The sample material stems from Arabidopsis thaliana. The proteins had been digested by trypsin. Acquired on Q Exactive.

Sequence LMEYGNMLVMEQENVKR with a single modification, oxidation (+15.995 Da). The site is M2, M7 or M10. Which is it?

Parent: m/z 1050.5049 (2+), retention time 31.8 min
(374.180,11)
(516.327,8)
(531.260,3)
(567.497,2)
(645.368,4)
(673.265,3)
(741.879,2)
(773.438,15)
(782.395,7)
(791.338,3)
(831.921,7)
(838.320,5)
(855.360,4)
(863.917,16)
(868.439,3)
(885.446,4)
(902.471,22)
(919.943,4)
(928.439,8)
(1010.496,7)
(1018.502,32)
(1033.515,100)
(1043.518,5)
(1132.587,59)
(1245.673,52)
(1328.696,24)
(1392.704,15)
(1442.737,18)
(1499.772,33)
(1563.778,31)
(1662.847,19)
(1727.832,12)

A modification at M7 accounts for y8 at 1033.515, y9 at 1132.587 and y10 at 1245.673, whereas one at M10 does not. Evidence: y14^2 at 863.917, y11 at 1392.704 and y13 at 1563.778. Fits M7. Does not fit M2. The answer is M7, corresponding to LMEYGNM(+15.99)LVMEQENVKR.

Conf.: confident, 99%
Peak assignments: 374.180 is b3; 516.327 is y4; 645.368 is y5; 773.438 is y6; 782.395 is y13^2; 791.338 is b7-CH4SO; 831.921 is y14-CH4SO^2; 838.320 is b7-NH3; 863.917 is y14^2; 885.446 is y7-NH3; 902.471 is y7; 928.439 is y15^2; 1018.502 is parent-CH4SO^2; 1033.515 is y8; 1132.587 is y9; 1245.673 is y10; 1392.704 is y11; 1499.772 is y13-CH4SO; 1563.778 is y13